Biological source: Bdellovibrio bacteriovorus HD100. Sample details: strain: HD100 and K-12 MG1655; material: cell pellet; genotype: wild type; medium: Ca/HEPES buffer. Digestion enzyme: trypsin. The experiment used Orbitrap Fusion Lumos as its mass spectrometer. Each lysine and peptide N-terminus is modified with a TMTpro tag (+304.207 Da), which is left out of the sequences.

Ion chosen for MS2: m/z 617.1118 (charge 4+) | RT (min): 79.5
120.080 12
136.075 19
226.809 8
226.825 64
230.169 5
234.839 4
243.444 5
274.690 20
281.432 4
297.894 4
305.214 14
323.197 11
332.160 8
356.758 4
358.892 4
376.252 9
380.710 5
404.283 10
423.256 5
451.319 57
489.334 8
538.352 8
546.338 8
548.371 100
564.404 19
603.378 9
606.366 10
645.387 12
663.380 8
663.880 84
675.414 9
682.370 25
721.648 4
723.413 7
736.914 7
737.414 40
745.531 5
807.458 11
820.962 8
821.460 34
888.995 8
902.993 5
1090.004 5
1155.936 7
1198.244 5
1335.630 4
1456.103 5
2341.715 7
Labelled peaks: 451.319 y1 +K | 548.371 y2 +P | 274.690 y2^2+ | 404.283 b1 +V | 682.370 b3 +YD | 606.366 b5^2+ +PK | 663.880 b6^2+ +D | 737.414 b7^2+ +F | 821.460 b9^2+ +PA | 902.993 b10^2+ +Y | 332.160 PAY internal | 645.387 DPK internal | 120.080 imm. F | 136.075 imm. Y | 305.214 whole tag
Candidates:
1) VYDPKDFPAYLPK, probability 99%
PTMs: only the fixed ones
Formula: C100[13C]21H184N18[15N]6O29
Bond coverage: 9 of 12
Protein: Octaprenyl diphosphate synthase (ispB, Q6MQB9)
Measured neutral mass: 2464.418 Da
Residues whose order the peaks leave open: Y2-D3, P4-K5, P8-A9